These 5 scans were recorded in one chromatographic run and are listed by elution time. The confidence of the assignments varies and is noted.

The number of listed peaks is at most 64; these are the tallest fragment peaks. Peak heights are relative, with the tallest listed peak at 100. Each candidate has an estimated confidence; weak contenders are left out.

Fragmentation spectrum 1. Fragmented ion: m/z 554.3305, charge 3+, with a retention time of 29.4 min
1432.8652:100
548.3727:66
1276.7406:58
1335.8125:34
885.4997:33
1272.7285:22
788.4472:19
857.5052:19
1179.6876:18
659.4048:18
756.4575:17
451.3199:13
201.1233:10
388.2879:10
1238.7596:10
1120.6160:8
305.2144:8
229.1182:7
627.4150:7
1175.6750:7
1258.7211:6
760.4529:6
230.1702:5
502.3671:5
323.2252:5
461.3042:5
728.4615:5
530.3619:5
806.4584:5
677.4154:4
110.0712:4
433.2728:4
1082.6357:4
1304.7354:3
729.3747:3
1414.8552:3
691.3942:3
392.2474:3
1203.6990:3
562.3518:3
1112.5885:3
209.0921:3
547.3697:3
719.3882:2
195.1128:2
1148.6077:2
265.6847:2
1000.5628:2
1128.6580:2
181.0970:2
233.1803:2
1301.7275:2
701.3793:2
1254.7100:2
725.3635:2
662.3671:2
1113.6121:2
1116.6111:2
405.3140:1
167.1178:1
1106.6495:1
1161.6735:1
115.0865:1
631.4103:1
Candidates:
1. VEPPK(+304.21)EEPK(+304.21) (confident, 99%)
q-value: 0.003
Protein's organism: Rattus norvegicus
Order not shown by the fragments: V1-E2
Peak identities:
1432.8652:100 = y_7
548.3727:66 = y_2
1276.7406:58 = unassigned
1335.8125:34 = y_6
885.4997:33 = PPK(+304.21)EE internal
1272.7285:22 = unassigned
788.4472:19 = y_4-H2O
857.5052:19 = unassigned
1179.6876:18 = unassigned
659.4048:18 = y_3-H2O
756.4575:17 = EPPK(+304.21) internal
451.3199:13 = y_1
201.1233:10 = a_2
388.2879:10 = unassigned
1238.7596:10 = y_5
1120.6160:8 = unassigned
305.2144:8 = intact tag
229.1182:7 = b_2
627.4150:7 = PPK(+304.21) internal
1175.6750:7 = unassigned
1258.7211:6 = unassigned
760.4529:6 = unassigned
230.1702:5 = unassigned
502.3671:5 = unassigned
323.2252:5 = unassigned
461.3042:5 = unassigned
728.4615:5 = unassigned
530.3619:5 = y_2-H2O
806.4584:5 = y_4
677.4154:4 = y_3
110.0712:4 = unassigned
433.2728:4 = unassigned
1082.6357:4 = unassigned
1304.7354:3 = unassigned
729.3747:3 = unassigned
1414.8552:3 = y_7-H2O
691.3942:3 = K(+304.21)EE internal
392.2474:3 = unassigned
1203.6990:3 = unassigned
562.3518:3 = K(+304.21)E internal
1112.5885:3 = unassigned
209.0921:3 = unassigned
547.3697:3 = unassigned
719.3882:2 = unassigned
195.1128:2 = PP internal
1148.6077:2 = unassigned
265.6847:2 = unassigned
1000.5628:2 = unassigned
1128.6580:2 = unassigned
181.0970:2 = unassigned
233.1803:2 = unassigned
1301.7275:2 = unassigned
701.3793:2 = unassigned
1254.7100:2 = unassigned
725.3635:2 = unassigned
662.3671:2 = unassigned
1113.6121:2 = b_7
1116.6111:2 = unassigned
405.3140:1 = unassigned
167.1178:1 = PP-CO internal
1106.6495:1 = unassigned
1161.6735:1 = unassigned
115.0865:1 = unassigned
631.4103:1 = unassigned

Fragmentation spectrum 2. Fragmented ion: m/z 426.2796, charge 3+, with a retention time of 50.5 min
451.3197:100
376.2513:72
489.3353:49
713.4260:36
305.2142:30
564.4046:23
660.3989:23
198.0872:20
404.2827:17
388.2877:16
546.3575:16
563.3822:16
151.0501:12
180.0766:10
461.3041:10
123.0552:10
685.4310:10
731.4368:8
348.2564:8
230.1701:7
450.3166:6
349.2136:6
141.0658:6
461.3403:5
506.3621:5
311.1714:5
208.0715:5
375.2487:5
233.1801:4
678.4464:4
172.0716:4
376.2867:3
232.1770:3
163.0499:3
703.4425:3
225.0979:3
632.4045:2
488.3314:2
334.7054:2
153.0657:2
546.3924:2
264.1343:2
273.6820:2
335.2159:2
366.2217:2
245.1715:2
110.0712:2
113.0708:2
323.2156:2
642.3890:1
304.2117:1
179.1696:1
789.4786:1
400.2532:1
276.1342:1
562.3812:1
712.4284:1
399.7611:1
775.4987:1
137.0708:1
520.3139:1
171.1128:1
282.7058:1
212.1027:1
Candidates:
1. (+304.21)-VPPGGLK(+304.21) at M+1 (probable, 90%)
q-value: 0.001
Order not shown by the fragments: none
Peak identities:
451.3197:100 = y_1
376.2513:72 = unassigned
489.3353:49 = unassigned
713.4260:36 = b_5 iso1
305.2142:30 = intact tag
564.4046:23 = y_2
660.3989:23 = unassigned
198.0872:20 = unassigned
404.2827:17 = b_1
388.2877:16 = unassigned
546.3575:16 = unassigned
563.3822:16 = unassigned
151.0501:12 = unassigned
180.0766:10 = unassigned
461.3041:10 = unassigned
123.0552:10 = unassigned
685.4310:10 = unassigned
731.4368:8 = unassigned
348.2564:8 = unassigned
230.1701:7 = unassigned
450.3166:6 = unassigned
349.2136:6 = unassigned
141.0658:6 = unassigned
461.3403:5 = unassigned
506.3621:5 = unassigned
311.1714:5 = unassigned
208.0715:5 = unassigned
375.2487:5 = unassigned
233.1801:4 = unassigned
678.4464:4 = y_4
172.0716:4 = unassigned
376.2867:3 = a_1
232.1770:3 = unassigned
163.0499:3 = unassigned
703.4425:3 = unassigned
225.0979:3 = unassigned
632.4045:2 = unassigned
488.3314:2 = unassigned
334.7054:2 = unassigned
153.0657:2 = unassigned
546.3924:2 = y_2-H2O
264.1343:2 = unassigned
273.6820:2 = unassigned
335.2159:2 = unassigned
366.2217:2 = unassigned
245.1715:2 = unassigned
110.0712:2 = unassigned
113.0708:2 = unassigned
323.2156:2 = unassigned
642.3890:1 = unassigned
304.2117:1 = unassigned
179.1696:1 = unassigned
789.4786:1 = unassigned
400.2532:1 = unassigned
276.1342:1 = unassigned
562.3812:1 = unassigned
712.4284:1 = b_5
399.7611:1 = unassigned
775.4987:1 = y_5
137.0708:1 = unassigned
520.3139:1 = unassigned
171.1128:1 = unassigned
282.7058:1 = y_2(2+)
212.1027:1 = PGG internal

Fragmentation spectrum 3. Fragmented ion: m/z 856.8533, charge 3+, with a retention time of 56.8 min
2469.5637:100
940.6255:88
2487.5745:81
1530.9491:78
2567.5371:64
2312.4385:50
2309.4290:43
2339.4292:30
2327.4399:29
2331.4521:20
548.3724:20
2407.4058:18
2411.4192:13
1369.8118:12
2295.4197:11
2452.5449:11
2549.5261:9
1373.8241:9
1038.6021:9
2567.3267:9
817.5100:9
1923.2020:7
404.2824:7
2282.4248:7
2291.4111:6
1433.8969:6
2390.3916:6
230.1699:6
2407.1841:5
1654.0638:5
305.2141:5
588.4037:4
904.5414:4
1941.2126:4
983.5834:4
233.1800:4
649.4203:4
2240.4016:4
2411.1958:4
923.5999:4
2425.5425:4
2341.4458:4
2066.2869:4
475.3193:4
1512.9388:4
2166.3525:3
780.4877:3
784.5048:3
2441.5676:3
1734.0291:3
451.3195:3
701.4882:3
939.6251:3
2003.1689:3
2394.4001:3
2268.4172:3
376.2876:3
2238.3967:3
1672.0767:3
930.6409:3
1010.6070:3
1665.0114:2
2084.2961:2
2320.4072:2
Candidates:
1. (+304.21)-VAIIRT(+79.97)PPK(+304.21)SPATPK(+304.21) (probable, 95%)
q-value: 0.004
Protein's organism: Rattus norvegicus
Order not shown by the fragments: R5-T6, P8-K9, P11-A12
Peak identities:
2469.5637:100 = unassigned
940.6255:88 = b_6-H3PO4
2487.5745:81 = unassigned
1530.9491:78 = y_9
2567.5371:64 = unassigned
2312.4385:50 = unassigned
2309.4290:43 = unassigned
2339.4292:30 = unassigned
2327.4399:29 = unassigned
2331.4521:20 = unassigned
548.3724:20 = y_2
2407.4058:18 = unassigned
2411.4192:13 = unassigned
1369.8118:12 = unassigned
2295.4197:11 = unassigned
2452.5449:11 = unassigned
2549.5261:9 = unassigned
1373.8241:9 = unassigned
1038.6021:9 = b_6
2567.3267:9 = unassigned
817.5100:9 = y_5
1923.2020:7 = b_13-H3PO4
404.2824:7 = b_1
2282.4248:7 = unassigned
2291.4111:6 = unassigned
1433.8969:6 = y_8
2390.3916:6 = unassigned
230.1699:6 = unassigned
2407.1841:5 = unassigned
1654.0638:5 = b_10-H3PO4
305.2141:5 = intact tag
588.4037:4 = b_3
904.5414:4 = y_6
1941.2126:4 = unassigned
983.5834:4 = unassigned
233.1800:4 = unassigned
649.4203:4 = y_3
2240.4016:4 = unassigned
2411.1958:4 = unassigned
923.5999:4 = unassigned
2425.5425:4 = unassigned
2341.4458:4 = unassigned
2066.2869:4 = unassigned
475.3193:4 = b_2
1512.9388:4 = y_9-H2O
2166.3525:3 = unassigned
780.4877:3 = unassigned
784.5048:3 = unassigned
2441.5676:3 = unassigned
1734.0291:3 = b_10-H2O
451.3195:3 = y_1
701.4882:3 = b_4
939.6251:3 = unassigned
2003.1689:3 = b_13-H2O
2394.4001:3 = unassigned
2268.4172:3 = unassigned
376.2876:3 = a_1
2238.3967:3 = unassigned
1672.0767:3 = unassigned
930.6409:3 = unassigned
1010.6070:3 = a_6
1665.0114:2 = b_9
2084.2961:2 = unassigned
2320.4072:2 = unassigned

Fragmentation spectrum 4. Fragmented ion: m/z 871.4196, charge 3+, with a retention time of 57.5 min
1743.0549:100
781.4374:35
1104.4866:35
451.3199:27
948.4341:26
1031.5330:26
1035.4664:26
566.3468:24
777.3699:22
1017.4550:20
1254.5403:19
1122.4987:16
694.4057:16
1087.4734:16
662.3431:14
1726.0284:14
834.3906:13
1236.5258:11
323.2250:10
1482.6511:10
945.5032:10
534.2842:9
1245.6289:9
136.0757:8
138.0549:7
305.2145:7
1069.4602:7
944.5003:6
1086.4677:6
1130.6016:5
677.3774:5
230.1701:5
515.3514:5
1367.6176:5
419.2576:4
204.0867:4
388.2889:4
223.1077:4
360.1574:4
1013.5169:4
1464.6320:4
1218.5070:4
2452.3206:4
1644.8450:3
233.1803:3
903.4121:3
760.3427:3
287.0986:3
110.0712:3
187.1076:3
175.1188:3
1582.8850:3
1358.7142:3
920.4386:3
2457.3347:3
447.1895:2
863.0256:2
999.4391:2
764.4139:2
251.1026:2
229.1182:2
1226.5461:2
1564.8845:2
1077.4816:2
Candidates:
1. (+304.21)-NDQDGNSSMIDVSYSQDK(+304.21) at M+1 (confident, 99%)
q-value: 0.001
Protein's organism: Rattus norvegicus
Order not shown by the fragments: none
Peak identities:
1743.0549:100 = unassigned
781.4374:35 = y_4
1104.4866:35 = b_8-H2O
451.3199:27 = y_1
948.4341:26 = b_6
1031.5330:26 = y_6
1035.4664:26 = b_7
566.3468:24 = y_2
777.3699:22 = b_4
1017.4550:20 = b_7-H2O
1254.5403:19 = unassigned
1122.4987:16 = b_8
694.4057:16 = y_3
1087.4734:16 = unassigned
662.3431:14 = b_3
1726.0284:14 = unassigned
834.3906:13 = b_5
1236.5258:11 = unassigned
323.2250:10 = unassigned
1482.6511:10 = unassigned
945.5032:10 = y_5 iso1
534.2842:9 = b_2
1245.6289:9 = y_8
136.0757:8 = immonium Y
138.0549:7 = unassigned
305.2145:7 = intact tag
1069.4602:7 = unassigned
944.5003:6 = y_5
1086.4677:6 = unassigned
1130.6016:5 = y_7
677.3774:5 = y_3-NH3
230.1701:5 = unassigned
515.3514:5 = unassigned
1367.6176:5 = unassigned
419.2576:4 = b_1
204.0867:4 = unassigned
388.2889:4 = unassigned
223.1077:4 = SY-CO internal
360.1574:4 = MID internal
1013.5169:4 = y_6-H2O
1464.6320:4 = b_11-NH3
1218.5070:4 = unassigned
2452.3206:4 = unassigned
1644.8450:3 = unassigned
233.1803:3 = unassigned
903.4121:3 = unassigned
760.3427:3 = b_4-NH3
287.0986:3 = DGN internal
110.0712:3 = unassigned
187.1076:3 = VS internal
175.1188:3 = unassigned
1582.8850:3 = unassigned
1358.7142:3 = y_9
920.4386:3 = a_6
2457.3347:3 = unassigned
447.1895:2 = SMID internal
863.0256:2 = unassigned
999.4391:2 = unassigned
764.4139:2 = y_4-NH3
251.1026:2 = SY internal
229.1182:2 = ID internal
1226.5461:2 = unassigned
1564.8845:2 = unassigned
1077.4816:2 = unassigned

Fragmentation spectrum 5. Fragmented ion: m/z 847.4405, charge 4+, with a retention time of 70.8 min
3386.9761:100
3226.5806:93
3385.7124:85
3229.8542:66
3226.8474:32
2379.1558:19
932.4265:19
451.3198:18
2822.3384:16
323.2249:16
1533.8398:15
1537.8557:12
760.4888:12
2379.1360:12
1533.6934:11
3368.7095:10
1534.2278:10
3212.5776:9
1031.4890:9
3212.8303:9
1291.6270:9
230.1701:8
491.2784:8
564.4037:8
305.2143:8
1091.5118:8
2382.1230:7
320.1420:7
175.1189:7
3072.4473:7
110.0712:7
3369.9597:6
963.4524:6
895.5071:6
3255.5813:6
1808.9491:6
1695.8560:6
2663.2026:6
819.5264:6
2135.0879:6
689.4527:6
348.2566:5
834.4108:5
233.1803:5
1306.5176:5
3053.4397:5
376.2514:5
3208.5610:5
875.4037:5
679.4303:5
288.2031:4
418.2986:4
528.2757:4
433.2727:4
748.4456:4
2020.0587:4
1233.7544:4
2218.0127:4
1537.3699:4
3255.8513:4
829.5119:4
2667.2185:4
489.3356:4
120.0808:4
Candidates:
1. (+304.21)-QLENLEQQK(+304.21)YDDEDISEDIK(+304.21) + a sodium ion in place of a proton (+21.982 Da) (site open) (possible, 40%)
2. other (possible, 60%)
Peak identities:
3386.9761:100 = unassigned
3226.5806:93 = unassigned
3385.7124:85 = unassigned
3229.8542:66 = unassigned
3226.8474:32 = unassigned
2379.1558:19 = b_14
932.4265:19 = unassigned
451.3198:18 = y_1
2822.3384:16 = unassigned
323.2249:16 = unassigned
1533.8398:15 = unassigned
1537.8557:12 = unassigned
760.4888:12 = unassigned
2379.1360:12 = unassigned
1533.6934:11 = unassigned
3368.7095:10 = unassigned
1534.2278:10 = unassigned
3212.5776:9 = unassigned
1031.4890:9 = unassigned
3212.8303:9 = unassigned
1291.6270:9 = unassigned
230.1701:8 = unassigned
491.2784:8 = unassigned
564.4037:8 = y_2
305.2143:8 = intact tag
1091.5118:8 = unassigned
2382.1230:7 = unassigned
320.1420:7 = unassigned
175.1189:7 = unassigned
3072.4473:7 = unassigned
110.0712:7 = unassigned
3369.9597:6 = unassigned
963.4524:6 = unassigned
895.5071:6 = y_5
3255.5813:6 = unassigned
1808.9491:6 = unassigned
1695.8560:6 = unassigned
2663.2026:6 = unassigned
819.5264:6 = unassigned
2135.0879:6 = b_12
689.4527:6 = unassigned
348.2566:5 = unassigned
834.4108:5 = unassigned
233.1803:5 = unassigned
1306.5176:5 = unassigned
3053.4397:5 = unassigned
376.2514:5 = unassigned
3208.5610:5 = unassigned
875.4037:5 = unassigned
679.4303:5 = y_3
288.2031:4 = unassigned
418.2986:4 = unassigned
528.2757:4 = unassigned
433.2727:4 = b_1
748.4456:4 = unassigned
2020.0587:4 = b_11
1233.7544:4 = unassigned
2218.0127:4 = unassigned
1537.3699:4 = unassigned
3255.8513:4 = unassigned
829.5119:4 = unassigned
2667.2185:4 = unassigned
489.3356:4 = unassigned
120.0808:4 = unassigned

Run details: Organism(s): Rattus norvegicus. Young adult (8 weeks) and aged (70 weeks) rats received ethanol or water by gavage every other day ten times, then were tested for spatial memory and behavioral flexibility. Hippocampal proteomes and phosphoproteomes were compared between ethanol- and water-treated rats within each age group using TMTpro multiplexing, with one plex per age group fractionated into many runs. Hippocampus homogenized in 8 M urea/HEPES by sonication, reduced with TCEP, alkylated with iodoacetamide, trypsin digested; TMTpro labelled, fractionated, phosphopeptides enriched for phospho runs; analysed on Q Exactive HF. Proteins were subjected to digestion with trypsin. Instrument = Q Exactive HF.